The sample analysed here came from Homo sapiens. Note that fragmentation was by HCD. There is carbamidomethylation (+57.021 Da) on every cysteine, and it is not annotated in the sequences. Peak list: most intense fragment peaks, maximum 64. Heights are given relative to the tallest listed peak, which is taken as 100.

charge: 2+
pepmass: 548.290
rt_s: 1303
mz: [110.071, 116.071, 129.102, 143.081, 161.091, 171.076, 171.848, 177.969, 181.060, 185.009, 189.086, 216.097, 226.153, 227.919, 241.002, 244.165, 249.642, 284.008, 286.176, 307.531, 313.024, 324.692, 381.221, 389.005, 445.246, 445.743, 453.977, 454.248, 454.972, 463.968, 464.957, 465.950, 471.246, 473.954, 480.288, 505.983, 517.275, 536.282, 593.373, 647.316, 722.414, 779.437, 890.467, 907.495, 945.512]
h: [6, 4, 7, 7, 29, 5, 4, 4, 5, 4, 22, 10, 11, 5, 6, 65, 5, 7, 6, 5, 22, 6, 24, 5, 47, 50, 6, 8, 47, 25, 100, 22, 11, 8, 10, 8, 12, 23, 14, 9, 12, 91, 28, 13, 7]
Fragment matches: 244.165 [y2] | 381.221 [y3] | 480.288 [y4] | 593.373 [y5] | 722.414 [y6] | 779.437 [y7] | 907.495 [y8] | 454.248 [y8++] | 189.086 [b2] | 129.102 [y1-H2O] | 226.153 [y2-H2O] | 890.467 [y8-NH3] | 445.246 [y8-H2O++] | 445.743 [y8-NH3++] | 171.076 [b2-H2O] | 161.091 [a2] | 216.097 [int SQ] | 110.071 [imm H]
Possible peptides: {"TSQGELVHPK": 0.99}
PTMs: none | Formula: C47H78N14O16 | Calculated monoisotopic mass: 1094.5720 Da | Matched intensity: 55% | Order not fixed by the main ion series: T1-S2, P9-K10